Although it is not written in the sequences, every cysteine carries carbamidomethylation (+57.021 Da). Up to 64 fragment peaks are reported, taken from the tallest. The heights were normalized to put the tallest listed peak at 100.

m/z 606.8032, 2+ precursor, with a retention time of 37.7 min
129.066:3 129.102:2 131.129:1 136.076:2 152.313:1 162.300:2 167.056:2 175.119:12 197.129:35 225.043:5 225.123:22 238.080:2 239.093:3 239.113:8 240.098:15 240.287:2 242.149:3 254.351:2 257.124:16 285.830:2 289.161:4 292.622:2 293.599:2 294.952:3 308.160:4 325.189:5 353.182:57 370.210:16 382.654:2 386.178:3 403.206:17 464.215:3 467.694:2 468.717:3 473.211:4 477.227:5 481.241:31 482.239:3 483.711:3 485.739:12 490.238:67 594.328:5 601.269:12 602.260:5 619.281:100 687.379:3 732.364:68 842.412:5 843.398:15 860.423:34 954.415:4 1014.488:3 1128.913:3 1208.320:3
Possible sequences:
#1 [Gln->pyro-Glu]-QIQQLESNNR, probability 99%
Mods: cyclisation to pyroglutamate on the N-terminus
Chemical formula: C49H81N17O19
Theoretical neutral mass: 1211.5895 Da
Mass error: +2.0 ppm
Bonds covered: 8 of 9
Fragment assignments: y1 at 175.119 | a2 at 197.129 | b2 at 225.123 | internal IQ at 242.149 | internal QQ at 257.124 | y2 at 289.161 | a3 at 325.189 | b3 at 353.182 | internal IQQ at 370.210 | y3-NH3 at 386.178 | y3 at 403.206 | b4-NH3 at 464.215 | y4-NH3 at 473.211 | b4 at 481.241 | y8-H2O++ at 485.739 | y4 at 490.238 | b5 at 594.328 | y5-H2O at 601.269 | y5 at 619.281 | y6 at 732.364 | y7-H2O at 842.412 | y7-NH3 at 843.398 | y7 at 860.423

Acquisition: Sample species: Homo sapiens. The digesting enzyme was trypsin. Fragmentation technique: HCD.